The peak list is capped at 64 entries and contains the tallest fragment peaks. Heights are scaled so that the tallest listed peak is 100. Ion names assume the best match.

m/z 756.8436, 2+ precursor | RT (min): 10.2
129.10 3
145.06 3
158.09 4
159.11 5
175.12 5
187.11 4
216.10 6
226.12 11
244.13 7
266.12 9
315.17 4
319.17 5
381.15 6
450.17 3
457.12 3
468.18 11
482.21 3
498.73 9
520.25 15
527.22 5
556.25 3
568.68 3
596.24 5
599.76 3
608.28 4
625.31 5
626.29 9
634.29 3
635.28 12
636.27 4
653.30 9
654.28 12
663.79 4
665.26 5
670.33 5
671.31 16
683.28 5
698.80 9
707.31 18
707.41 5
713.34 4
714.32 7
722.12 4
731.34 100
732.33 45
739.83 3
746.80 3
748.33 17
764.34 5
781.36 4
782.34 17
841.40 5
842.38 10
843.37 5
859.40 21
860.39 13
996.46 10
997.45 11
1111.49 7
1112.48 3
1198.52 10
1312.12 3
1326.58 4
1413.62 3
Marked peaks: {"y7": 731.34, "y8": 859.40, "y14^2": 707.31, "p-NH3^2": 748.33, "b8": 782.34, "y5": 520.25, "b7": 654.28, "y12^2": 635.28, "b3-H2O": 226.12, "SN[+0.9840]HQ internal": 468.18, "y9": 996.46, "y8-NH3": 842.38, "y11": 1198.52, "a7": 626.29, "HQ internal": 266.12, "y14-NH3^2": 698.80, "y9^2": 498.73, "b3": 244.13, "y10": 1111.49, "y7-NH3": 714.32, "SGA internal": 216.10, "N[+0.9840]HQ internal": 381.15, "y1": 175.12, "b8-H2O": 764.34, "a2": 159.11, "y3": 319.17, "y8-H2O": 841.40, "b4": 315.17, "b7-H2O": 636.27, "y13^2": 663.79, "b2": 187.11, "y13": 1326.58, "y1-NH3": 158.09, "y7-H2O": 713.34, "y10^2": 556.25, "y11^2": 599.76, "y6": 634.29, "y14": 1413.62, "SG internal": 145.06}
Best hit: VSGASN[+0.9840]HQPNSNSGR, very strong, 99%
PTMs: deamidation on N6 | Molecular formula: C58H93N23O25 | Intensity explained: 70% | Bond coverage: 12 of 14 | Protein match: Isoleucine--tRNA ligase, mitochondrial (IARS2, Q9NSE4) | Protein's organism: Homo sapiens | Measured neutral mass: 1511.673 Da | Stretches of unproven order: S11-N12, S13-G14

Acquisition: The sample is from Homo sapiens. Sample details: clinical group: histologically normal; time: fetal; material: ovary; extract: basic reversed-phase peptide fractionation; method: basic reversed-phase fractionation, LTQ Orbitrap Elite; fraction: 05. Peptides were fragmented with HCD.